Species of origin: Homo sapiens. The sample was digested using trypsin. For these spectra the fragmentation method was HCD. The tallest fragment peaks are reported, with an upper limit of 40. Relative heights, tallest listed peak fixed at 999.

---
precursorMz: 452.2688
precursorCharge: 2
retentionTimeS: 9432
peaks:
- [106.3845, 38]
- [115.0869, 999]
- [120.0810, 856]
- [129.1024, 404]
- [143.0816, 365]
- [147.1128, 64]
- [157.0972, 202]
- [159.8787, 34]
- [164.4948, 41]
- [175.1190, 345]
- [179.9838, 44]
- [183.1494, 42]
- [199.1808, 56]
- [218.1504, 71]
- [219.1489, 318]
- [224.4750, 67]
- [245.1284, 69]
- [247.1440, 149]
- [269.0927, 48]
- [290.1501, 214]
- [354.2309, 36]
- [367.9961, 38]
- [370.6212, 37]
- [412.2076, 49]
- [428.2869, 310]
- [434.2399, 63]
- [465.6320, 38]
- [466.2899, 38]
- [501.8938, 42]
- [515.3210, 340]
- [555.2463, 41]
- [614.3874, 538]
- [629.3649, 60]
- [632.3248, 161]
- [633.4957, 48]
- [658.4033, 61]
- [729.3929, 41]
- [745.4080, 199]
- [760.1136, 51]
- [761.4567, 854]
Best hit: [Carbamyl]-VFVSPLAK (0.99)
Molecular formula: C43H70N10O11
Monoisotopic mass: 902.5226 Da
Error: +0.5 ppm
Matched intensity: 73%
Bonds covered: 6 of 7
Protein's organism: Homo sapiens
Measured neutral mass: 902.523 Da
Residues the ladder does not order: P5-L6
Ion assignments: 147.1128 y1; 218.1504 y2; 428.2869 y4; 515.3210 y5; 614.3874 y6; 761.4567 y7; 143.0816 b1; 290.1501 b2; 129.1024 y1-18; 115.0869 a1; 219.1489 internal FV-28; 247.1440 internal FV; 120.0810 imm(F)